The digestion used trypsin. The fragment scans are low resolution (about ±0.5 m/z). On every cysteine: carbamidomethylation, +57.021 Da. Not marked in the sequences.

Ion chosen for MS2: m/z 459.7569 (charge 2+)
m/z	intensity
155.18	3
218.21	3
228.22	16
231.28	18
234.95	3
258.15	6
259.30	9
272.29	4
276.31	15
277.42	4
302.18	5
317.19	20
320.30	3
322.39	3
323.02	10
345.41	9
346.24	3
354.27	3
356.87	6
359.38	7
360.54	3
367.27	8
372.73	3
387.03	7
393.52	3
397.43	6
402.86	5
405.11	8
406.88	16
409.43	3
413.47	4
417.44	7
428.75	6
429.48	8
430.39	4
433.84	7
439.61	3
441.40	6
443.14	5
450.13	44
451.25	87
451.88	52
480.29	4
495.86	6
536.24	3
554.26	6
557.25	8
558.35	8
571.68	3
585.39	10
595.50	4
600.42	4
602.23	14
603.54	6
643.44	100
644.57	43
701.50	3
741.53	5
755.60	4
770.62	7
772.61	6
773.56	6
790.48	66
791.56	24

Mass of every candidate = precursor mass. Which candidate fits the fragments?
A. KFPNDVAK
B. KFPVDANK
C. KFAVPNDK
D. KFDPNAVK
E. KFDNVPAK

A, which is KFPNDVAK.

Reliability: good
Annotated peaks: 643.44 = y6, 451.25 = prec-H2O^2+, 790.48 = y7, 644.57 = y6 M+1, 791.56 = y7 M+1, 317.19 = y3, 276.31 = b2, 602.23 = b5, 585.39 = b5-NH3, 345.41 = a3, 259.30 = b2-NH3, 258.15 = b2-H2O, 701.50 = b6, 218.21 = y2